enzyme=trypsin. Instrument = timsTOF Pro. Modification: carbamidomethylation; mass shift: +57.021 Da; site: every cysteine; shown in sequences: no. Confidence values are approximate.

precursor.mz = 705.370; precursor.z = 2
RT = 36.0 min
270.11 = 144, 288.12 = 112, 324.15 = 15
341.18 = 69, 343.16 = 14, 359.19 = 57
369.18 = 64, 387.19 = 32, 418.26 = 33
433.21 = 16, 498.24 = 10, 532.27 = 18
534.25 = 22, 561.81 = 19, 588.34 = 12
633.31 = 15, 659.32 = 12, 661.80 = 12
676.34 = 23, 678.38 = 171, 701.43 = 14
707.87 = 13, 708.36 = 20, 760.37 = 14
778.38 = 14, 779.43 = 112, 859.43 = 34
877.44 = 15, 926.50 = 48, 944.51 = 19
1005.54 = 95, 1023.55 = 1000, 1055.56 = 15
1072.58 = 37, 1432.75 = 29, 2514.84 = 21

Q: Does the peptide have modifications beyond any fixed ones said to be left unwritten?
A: Negative.

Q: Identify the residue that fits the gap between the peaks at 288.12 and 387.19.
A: Gap of 99.07 observed, consistent with residue mass 99.07 for valine (V).

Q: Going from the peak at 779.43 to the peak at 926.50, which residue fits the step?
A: The residue matching the gap of 147.07 is phenylalanine (F), residue mass 147.07.

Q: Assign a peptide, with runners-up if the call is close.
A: ADTVPFTPYATVK
Confidence: secure, 99%
Other candidates: n/a

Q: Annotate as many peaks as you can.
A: y9 = 1023.55, y6 = 678.38, b3-H2O = 270.11, y7 = 779.43, b3 = 288.12, y9-H2O = 1005.54, b4-H2O = 369.18, a4 = 359.19, y8 = 926.50, y4 = 418.26, b4 = 387.19, y10++ = 561.81, int TPYA = 433.21

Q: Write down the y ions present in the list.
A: y4, y6, y7, y8, y9 and y10.